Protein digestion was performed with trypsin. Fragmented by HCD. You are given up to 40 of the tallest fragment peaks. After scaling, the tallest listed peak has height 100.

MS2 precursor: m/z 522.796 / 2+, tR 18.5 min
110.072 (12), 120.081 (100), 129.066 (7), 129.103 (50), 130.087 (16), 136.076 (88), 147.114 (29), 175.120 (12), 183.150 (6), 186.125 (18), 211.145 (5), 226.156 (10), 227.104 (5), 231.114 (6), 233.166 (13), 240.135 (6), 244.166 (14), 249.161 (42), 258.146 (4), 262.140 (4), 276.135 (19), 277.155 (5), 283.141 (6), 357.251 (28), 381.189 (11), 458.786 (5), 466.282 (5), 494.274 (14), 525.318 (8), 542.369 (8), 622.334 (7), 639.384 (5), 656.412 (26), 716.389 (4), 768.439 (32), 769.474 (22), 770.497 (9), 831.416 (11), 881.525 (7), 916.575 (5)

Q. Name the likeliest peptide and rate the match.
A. YLGSVHLQK
Confidence: 99%

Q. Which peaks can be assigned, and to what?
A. immonium H (110.072), y(1)-18 (129.103), y(1)-17 (130.087), immonium Y (136.076), y(1) (147.114), a(2) (249.161), y(2)-17 (258.146), b(2) (277.155), internal GSVH (381.189), y(4) (525.318), y(7) (768.439), y(8) (881.525)

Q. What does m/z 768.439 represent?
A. m/z 768.439 is identified as y(7), representing the last 7 residues (GSVHLQK), charge 1+.

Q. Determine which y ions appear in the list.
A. y1, y4, y7 and y8.